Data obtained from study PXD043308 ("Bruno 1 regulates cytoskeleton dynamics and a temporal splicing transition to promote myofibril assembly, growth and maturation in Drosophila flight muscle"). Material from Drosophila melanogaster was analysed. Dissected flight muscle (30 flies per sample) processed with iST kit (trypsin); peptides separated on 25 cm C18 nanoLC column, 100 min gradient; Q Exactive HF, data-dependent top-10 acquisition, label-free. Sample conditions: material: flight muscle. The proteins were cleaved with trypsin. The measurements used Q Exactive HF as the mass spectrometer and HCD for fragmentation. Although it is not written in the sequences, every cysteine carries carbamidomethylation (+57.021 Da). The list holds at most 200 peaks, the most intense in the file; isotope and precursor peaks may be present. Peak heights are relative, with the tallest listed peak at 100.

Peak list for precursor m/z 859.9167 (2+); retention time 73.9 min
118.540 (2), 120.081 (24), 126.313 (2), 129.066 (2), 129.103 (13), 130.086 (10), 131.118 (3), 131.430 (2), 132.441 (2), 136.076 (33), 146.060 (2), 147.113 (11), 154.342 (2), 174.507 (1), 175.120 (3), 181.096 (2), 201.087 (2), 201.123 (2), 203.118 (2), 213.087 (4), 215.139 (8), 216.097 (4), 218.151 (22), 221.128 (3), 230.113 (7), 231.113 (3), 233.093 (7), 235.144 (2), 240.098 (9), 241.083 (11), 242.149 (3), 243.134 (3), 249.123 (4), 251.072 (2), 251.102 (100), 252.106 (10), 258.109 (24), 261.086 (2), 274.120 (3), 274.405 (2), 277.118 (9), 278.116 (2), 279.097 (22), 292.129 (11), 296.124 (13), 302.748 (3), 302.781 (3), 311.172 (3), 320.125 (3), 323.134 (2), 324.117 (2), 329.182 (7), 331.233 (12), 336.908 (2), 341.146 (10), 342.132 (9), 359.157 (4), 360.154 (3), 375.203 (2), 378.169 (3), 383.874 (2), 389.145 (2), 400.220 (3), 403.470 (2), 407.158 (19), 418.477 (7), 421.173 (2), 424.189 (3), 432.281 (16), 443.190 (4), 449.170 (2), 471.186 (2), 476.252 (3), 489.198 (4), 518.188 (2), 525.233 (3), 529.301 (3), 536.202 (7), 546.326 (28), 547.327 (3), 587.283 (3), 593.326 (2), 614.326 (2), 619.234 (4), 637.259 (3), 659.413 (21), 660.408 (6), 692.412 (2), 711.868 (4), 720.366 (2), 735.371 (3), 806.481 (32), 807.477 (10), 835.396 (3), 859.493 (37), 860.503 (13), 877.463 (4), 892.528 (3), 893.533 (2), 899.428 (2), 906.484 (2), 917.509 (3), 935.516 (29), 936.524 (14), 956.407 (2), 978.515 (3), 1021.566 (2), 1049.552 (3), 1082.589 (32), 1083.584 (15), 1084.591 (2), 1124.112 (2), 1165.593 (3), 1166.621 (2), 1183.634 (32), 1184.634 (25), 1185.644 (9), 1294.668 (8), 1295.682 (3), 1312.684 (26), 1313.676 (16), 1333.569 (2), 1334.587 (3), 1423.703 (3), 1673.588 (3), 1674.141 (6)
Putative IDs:
#1 DYQETFEFINTLAK (confidence 99%)
Modifications: none
Backbone bonds with an ion: 12 of 13
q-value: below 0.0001
Annotation:
251.102: a2
136.076: Imm-Y
1183.634: y10
1082.589: y9
806.481: y7
935.516: y8
546.326: y5
1312.684: y11
1184.634: y10 isotope
258.109: internal QE
120.081: Imm-F
218.151: y2
279.097: b2
659.413: y6
407.158: b3
432.281: y4
1313.676: y11 isotope
1083.584: y9 isotope
936.524: y8 isotope
129.103: y1-H2O
331.233: y3
147.113: y1
292.129: internal YQ
252.106: a2 isotope
341.146: internal QET-H2O
130.086: y1-NH3
1185.644: y10 2nd isotope
277.118: internal FE
240.098: internal QE-H2O
1294.668: y11-H2O
215.139: internal TL
329.182: internal INT
536.202: b4
230.113: internal QE-CO
619.234: b5-H2O
249.123: internal TF
359.157: internal QET
216.097: internal NT
711.868: y12-H2O++
1295.682: y11-H2O isotope
311.172: internal INT-H2O
476.252: internal FINT
917.509: y8-H2O
378.169: internal ETF
1423.703: y12-NH3
529.301: y5-NH3
547.327: y5 isotope
525.233: internal TFEF
424.189: internal FEF
400.220: internal NTLA
231.113: internal TF-H2O
221.128: internal TF-CO
360.154: internal ETF-H2O
637.259: b5
375.203: internal FIN
201.123: y2-NH3
1166.621: y10-NH3
389.145: b3-H2O
1084.591: y9 2nd isotope
518.188: b4-H2O
421.173: internal YQE
261.086: b2-H2O